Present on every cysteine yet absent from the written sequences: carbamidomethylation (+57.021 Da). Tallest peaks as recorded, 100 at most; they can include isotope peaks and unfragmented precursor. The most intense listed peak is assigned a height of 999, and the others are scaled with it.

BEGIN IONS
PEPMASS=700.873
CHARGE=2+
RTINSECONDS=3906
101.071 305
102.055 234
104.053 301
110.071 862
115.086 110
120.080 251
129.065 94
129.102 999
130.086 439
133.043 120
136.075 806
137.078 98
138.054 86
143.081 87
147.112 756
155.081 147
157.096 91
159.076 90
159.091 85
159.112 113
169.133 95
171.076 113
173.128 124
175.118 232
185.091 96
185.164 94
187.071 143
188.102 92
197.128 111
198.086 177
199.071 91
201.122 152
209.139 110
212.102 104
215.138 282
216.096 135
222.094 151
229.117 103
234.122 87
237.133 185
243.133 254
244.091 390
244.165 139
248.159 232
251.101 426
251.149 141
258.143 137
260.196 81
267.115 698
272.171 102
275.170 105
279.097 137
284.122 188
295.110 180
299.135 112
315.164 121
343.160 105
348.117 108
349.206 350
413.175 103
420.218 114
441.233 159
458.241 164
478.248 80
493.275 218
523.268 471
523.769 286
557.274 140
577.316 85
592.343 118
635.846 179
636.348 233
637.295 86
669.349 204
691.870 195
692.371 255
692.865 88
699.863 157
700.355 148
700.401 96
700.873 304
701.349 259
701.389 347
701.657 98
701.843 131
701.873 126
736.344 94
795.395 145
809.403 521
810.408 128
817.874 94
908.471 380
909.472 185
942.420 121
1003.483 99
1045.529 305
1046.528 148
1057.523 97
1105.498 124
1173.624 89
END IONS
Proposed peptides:
1. ELIHVTMVETTK (probable, 90%)
PTMs: none
Molecular formula: C61H105N15O20S
Calculated monoisotopic mass: 1399.7381 Da
Cleavages seen: 10 of 11
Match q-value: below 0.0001
From protein: Plectin b (LOC115567390, A0A671WSJ2)
Observed mass: 1399.731 Da
Matched peaks: y1-H2O = 129.102, imm H = 110.071, y1 = 147.112, y7 = 809.403, y9^2 = 523.268, y1-NH3 = 130.086, y8 = 908.471, y3 = 349.206, y9 = 1045.529, parent^2 = 700.873, imm M = 104.053, y9^2 13C = 523.769, a2 = 215.138, parent-H2O^2 13C = 692.371, b2 = 243.133, a1 = 102.055, y11^2 = 636.348, y2 = 248.159, b4 = 493.275, parent-H2O^2 = 691.870, y8 13C = 909.472, y9 13C = 1046.528, y7 13C = 810.408, b5 = 592.343, y5 = 577.316, y4 = 478.248

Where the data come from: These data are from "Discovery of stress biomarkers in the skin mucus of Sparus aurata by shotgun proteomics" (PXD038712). Sample: Sparus aurata. Sample details: material: skin mucus; treatment: hypoxia. The proteins had been digested by trypsin. Instrument of acquisition: Q Exactive.